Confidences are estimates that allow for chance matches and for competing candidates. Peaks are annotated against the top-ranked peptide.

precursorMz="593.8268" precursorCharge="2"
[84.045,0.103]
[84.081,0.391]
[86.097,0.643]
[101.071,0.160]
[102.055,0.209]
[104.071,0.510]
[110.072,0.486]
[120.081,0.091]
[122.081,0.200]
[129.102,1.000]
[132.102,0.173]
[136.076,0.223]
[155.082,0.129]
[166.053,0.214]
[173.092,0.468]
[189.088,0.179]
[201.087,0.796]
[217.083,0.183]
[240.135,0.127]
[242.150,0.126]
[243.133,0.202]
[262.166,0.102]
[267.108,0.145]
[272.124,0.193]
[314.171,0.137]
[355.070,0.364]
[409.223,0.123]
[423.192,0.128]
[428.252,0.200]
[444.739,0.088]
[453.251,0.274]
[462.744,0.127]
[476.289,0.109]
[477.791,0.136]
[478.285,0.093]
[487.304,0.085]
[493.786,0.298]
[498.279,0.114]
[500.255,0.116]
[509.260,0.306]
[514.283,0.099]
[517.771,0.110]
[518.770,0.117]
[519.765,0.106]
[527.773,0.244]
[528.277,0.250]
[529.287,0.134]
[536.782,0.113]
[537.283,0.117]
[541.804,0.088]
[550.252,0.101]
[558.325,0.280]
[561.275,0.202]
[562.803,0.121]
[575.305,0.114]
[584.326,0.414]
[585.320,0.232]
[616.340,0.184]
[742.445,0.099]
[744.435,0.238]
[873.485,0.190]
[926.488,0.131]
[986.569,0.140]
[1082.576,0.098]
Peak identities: y1 132.102, y4 487.304, y5 616.340, y6 744.435, y7 873.485, y8 986.569, y8++ 493.786, b2 201.087, b3 314.171, b9++ 528.277, b9-NH3++ 519.765, a2 173.092, p-NH3++ 585.320, imm. E-H2O 84.045, imm. K-NH3 84.081, imm. L/I 86.097, imm. Q 101.071, imm. E 102.055
Top candidate: AELEKERQAL (confident, 98%)
Calculated monoisotopic mass: 1185.6354 Da | Backbone bonds with an ion: 6 of 9 | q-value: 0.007 | Species: Homo sapiens

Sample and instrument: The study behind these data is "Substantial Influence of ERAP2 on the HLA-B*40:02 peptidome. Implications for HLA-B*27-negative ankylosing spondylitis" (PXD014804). This one is from Homo sapiens. No protease was added before measurement. Fragment spectra were generated by HCD and measured on Q Exactive.